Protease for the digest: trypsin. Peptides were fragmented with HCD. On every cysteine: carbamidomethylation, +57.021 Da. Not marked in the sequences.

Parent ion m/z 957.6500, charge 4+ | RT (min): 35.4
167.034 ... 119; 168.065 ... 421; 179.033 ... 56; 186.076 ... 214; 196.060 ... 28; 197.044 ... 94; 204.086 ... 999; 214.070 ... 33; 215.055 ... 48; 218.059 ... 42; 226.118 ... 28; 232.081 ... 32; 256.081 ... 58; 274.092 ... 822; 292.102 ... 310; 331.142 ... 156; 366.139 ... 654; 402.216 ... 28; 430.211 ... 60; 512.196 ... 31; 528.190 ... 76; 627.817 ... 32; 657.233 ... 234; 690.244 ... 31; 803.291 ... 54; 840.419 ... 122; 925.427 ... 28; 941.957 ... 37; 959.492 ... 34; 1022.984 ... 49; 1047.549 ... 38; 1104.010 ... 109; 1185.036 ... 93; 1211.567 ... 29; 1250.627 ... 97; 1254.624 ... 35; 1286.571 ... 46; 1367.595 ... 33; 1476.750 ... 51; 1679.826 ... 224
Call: CGLVPVLAENYN[Glycan:HexNAc4Hex5Fuc1NeuAc2]K
Estimated probability: 0.90
Formula: C155H251N23O85S | Precursor error: -1.0 ppm | Bonds covered: 3 of 12 | Residues whose order the peaks leave open: C1-G2, P5-K13
Marked peaks:
y9	1047.549
b2	218.059
b3	331.142
b4	430.211
a4	402.216
oxonium HexNAc-2H2O	168.065
oxonium HexNAc-H2O	186.076
oxonium HexNAc	204.086
oxonium NeuAc-H2O	274.092
oxonium NeuAc	292.102
oxonium HexHexNAc	366.139
oxonium HexHexNAcFuc	512.196
oxonium Hex2HexNAc	528.190
oxonium HexHexNAcNeuAc	657.233
Y1(2+)	840.419
Y2(2+)	941.957
Y3(2+)	1022.984
Y4(2+)	1104.010
Y5(2+)	1185.036
Y0	1476.750
Y1	1679.826